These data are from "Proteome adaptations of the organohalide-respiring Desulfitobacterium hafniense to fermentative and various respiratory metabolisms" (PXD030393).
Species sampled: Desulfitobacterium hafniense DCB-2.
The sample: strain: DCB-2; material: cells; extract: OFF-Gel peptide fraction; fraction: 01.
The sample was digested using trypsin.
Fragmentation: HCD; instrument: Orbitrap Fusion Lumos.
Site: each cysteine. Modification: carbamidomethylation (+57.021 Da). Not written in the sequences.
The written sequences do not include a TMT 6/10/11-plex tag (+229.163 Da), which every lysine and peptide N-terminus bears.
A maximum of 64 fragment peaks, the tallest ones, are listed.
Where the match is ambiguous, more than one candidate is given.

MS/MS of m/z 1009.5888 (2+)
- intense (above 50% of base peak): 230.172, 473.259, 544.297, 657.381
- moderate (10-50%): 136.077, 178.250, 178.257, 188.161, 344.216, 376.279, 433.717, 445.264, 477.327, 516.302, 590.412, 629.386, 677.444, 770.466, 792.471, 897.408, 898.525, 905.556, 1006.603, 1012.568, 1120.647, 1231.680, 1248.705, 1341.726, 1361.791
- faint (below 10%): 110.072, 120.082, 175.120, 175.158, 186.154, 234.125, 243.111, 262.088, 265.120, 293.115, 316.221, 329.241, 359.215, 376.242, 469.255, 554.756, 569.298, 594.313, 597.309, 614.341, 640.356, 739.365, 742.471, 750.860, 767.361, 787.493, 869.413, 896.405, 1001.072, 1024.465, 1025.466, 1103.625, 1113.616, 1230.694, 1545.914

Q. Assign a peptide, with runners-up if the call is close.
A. NEALIQNTLDSLTK [firm]

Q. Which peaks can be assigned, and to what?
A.
230.17 → cleaved tag
243.11 → internal QN
316.22 → a1
344.22 → b1
376.28 → y1
445.26 → a2
473.26 → b2
477.33 → y2
516.30 → a3
544.30 → b3
590.41 → y3
629.39 → a4
640.36 → b4-NH3
657.38 → b4
677.44 → y4
742.47 → a5
770.47 → b5
792.47 → y5
898.53 → b6
905.56 → y6
1001.07 → precursor-NH3++
1006.60 → y7
1012.57 → b7
1103.63 → y8-NH3
1113.62 → b8
1120.65 → y8
1230.69 → y9-H2O
1231.68 → y9-NH3
1248.71 → y9
1341.73 → b10
1361.79 → y10
1545.91 → y12

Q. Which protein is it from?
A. ABC transporter related (Dhaf_0340, B8G1N4), residues 509 to 522.

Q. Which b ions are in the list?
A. b1, b2, b3, b4, b5, b6, b7, b8 and b10.

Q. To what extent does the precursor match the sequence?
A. Using the theoretical m/z of 1009.5803, one obtains an error of +8.4 ppm.

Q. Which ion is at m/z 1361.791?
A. Identity of m/z 1361.791: y10 - the last 10 residues (IQNTLDSLTK), charge 1+.